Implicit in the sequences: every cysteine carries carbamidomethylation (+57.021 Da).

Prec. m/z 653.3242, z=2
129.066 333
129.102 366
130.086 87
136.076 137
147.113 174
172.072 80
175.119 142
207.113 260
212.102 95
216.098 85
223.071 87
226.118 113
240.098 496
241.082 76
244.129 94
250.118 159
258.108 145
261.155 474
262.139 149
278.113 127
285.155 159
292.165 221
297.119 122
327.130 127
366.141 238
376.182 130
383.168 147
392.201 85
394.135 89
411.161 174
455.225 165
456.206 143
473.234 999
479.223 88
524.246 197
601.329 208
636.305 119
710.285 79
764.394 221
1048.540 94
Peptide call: EQGNIYKPN(deam)NK [fair] or EQGNIYKPNN(deam)K [speculative]
Protein match: Caveolin-1 (CAV1, Q03135)
Position in protein: 20-30
Species: Homo sapiens
Observed mass: 1304.634 Da
Explained peaks (first sequence):
129.066 333 none
129.102 366 y1-H2O
130.086 87 y1-NH3
136.076 137 immonium Y
147.113 174 y1
172.072 80 int GN
175.119 142 none
207.113 260 none
212.102 95 none
216.098 85 none
223.071 87 none
226.118 113 none
240.098 496 b2-H2O
241.082 76 b2-NH3
244.129 94 y2-NH3
250.118 159 none
258.108 145 b2
261.155 474 y2
262.139 149 none
278.113 127 none
285.155 159 int GNI
292.165 221 int YK
297.119 122 b3-H2O
327.130 127 int PN(deam)N
366.141 238 none
376.182 130 y3
383.168 147 none
392.201 85 none
394.135 89 none
411.161 174 b4-H2O
455.225 165 y4-H2O
456.206 143 y4-NH3
473.234 999 y4
479.223 88 none
524.246 197 b5-H2O
601.329 208 y5
636.305 119 none
710.285 79 none
764.394 221 y6
1048.540 94 y9

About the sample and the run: Sample species: Homo sapiens. The proteins underwent trypsin digestion. MS/MS fragmentation: HCD.